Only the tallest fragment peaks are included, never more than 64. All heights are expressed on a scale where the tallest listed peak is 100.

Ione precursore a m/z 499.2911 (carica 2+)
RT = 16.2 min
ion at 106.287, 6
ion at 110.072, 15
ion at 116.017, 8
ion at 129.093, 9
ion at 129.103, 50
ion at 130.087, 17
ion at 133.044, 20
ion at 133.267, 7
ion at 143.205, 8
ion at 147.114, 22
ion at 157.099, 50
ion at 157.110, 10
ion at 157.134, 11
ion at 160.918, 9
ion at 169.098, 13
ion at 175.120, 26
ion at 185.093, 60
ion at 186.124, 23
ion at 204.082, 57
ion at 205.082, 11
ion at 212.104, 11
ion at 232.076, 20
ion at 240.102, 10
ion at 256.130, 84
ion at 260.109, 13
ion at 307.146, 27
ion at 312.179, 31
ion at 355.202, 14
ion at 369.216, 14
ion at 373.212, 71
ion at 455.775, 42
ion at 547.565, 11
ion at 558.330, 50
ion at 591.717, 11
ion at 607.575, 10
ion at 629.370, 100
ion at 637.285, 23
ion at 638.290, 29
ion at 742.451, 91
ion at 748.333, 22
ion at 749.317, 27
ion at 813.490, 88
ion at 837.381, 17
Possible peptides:
1. SPALAGKPEK	99%
Modifications: none | Elemental formula: C44H76N12O14 | Precursor error: +7.3 ppm | Share of listed intensity explained: 63% | Observed mass: 996.568 Da | Order taken from the database: G6-K7, P8-E9
Matched peaks: y1-H2O 129.10 | y1-NH3 130.09 | y1 147.11 | a2 157.10 | int. PA 169.10 | b2 185.09 | int. GK 186.12 | b3 256.13 | y3-H2O 355.20 | b4 369.22 | y3 373.21 | y9^2+ 455.78 | y5 558.33 | y6 629.37 | y7 742.45 | y8 813.49

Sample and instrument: Enzyme: trypsin. Note that the data were acquired on Orbitrap Fusion Lumos with HCD fragmentation.